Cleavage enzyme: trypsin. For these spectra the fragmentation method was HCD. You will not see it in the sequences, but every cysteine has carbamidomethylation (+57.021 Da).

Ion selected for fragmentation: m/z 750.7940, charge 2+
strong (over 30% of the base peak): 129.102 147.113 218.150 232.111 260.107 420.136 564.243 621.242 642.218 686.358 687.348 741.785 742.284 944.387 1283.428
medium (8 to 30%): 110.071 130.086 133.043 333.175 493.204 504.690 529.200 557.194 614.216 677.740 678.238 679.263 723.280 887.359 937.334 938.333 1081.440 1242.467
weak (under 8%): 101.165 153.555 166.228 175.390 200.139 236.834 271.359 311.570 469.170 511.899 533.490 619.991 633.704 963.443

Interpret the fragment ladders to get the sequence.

Precursor neutral mass is 1499.573 Da (m/z 750.7940, charge state 2+).

y series, read from the C-terminus, beginning at water plus a proton (19.018):
y1 147.113: +128.095 = K
y2 218.150: +71.037 = A
y3 333.175: +115.025 = D
y4 493.204: +160.029 = C(+57.02)
y5 564.243: +71.039 = A
y6 679.263: +115.020 = D
y8 887.359: +208.096 = a gap that may be A + H (this step gives no order)
y9 944.387: +57.028 = G
y10 1081.440: +137.053 = H
End of the y ladder to MH+: 419.14 = a gap that this step does not resolve

Series: b; read from: N-terminus; start: a proton (1.007):
b2 260.107: +259.100 = a gap that may be C(+57.02) + V, or M + Q (this step gives no order)
b3 420.136: +160.029 = C(+57.02)
b4 557.194: +137.058 = H
b5 614.216: +57.022 = G
b(n) 937.334: +323.118 = a gap that this step does not resolve
b(n) 1283.428: +346.094 = a gap that may be C(+57.02) + W (this step gives no order)
Whole peptide (MH+, less water) minus the last b ion: 199.14 = a gap that may be A + K (this step gives no order)

Sequence with mass gaps: [259.100]CHG[208.096]DACDAK.

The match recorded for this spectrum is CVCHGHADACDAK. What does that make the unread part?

259.100 Da is C[+57.0215]V, whose residues add up to 259.099.
208.096 Da is HA, whose residues add up to 208.096.
Peptide mass: 1499.570 Da (calculated).

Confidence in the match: 99%
What each peak is: y(1) at 147.11 | y(2) at 218.15 | y(3) at 333.18 | y(4) at 493.20 | y(5) at 564.24 | y(6) at 679.26 | y(8) at 887.36 | y(9) at 944.39 | y(10) at 1081.44 | y(11)^2 at 621.24 | b(2) at 260.11 | b(3) at 420.14 | b(4) at 557.19 | b(5) at 614.22 | b(8) at 937.33 | b(8)^2 at 469.17 | b(9)^2 at 504.69 | b(11) at 1283.43 | b(11)^2 at 642.22 | b(12)^2 at 677.74 | y(1)-18 at 129.10 | y(1)-17 at 130.09 | y(2)-18 at 200.14 | a(1) at 133.04 | a(2) at 232.11 | a(4) at 529.20 | prec-18^2 at 741.79 | prec-17^2 at 742.28 | imm. H at 110.07